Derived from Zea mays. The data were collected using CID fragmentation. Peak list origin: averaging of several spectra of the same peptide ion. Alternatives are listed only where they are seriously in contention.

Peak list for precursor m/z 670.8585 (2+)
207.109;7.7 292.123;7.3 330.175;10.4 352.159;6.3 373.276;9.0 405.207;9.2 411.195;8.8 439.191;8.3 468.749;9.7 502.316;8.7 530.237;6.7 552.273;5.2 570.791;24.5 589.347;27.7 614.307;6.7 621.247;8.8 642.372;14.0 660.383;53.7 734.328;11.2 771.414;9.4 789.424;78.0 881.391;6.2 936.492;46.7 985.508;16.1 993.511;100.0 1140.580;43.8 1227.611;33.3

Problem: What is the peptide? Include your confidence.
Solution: ISFGFEASELLK [99%]

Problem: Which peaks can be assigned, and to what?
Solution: 292.123 is internal SFG | 330.175 is b3-H2O | 352.159 is internal FGF | 373.276 is y3 | 405.207 is b4 | 439.191 is internal SFGF | 468.749 is y8²⁺ | 502.316 is y4 | 552.273 is b5 | 570.791 is y10²⁺ | 589.347 is y5 | 614.307 is y11²⁺ | 642.372 is y6-H2O | 660.383 is y6 | 771.414 is y7-H2O | 789.424 is y7 | 936.492 is y8 | 993.511 is y9 | 1140.580 is y10 | 1227.611 is y11

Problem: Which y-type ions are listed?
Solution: y3, y4, y5, y6, y7, y8, y9, y10 and y11.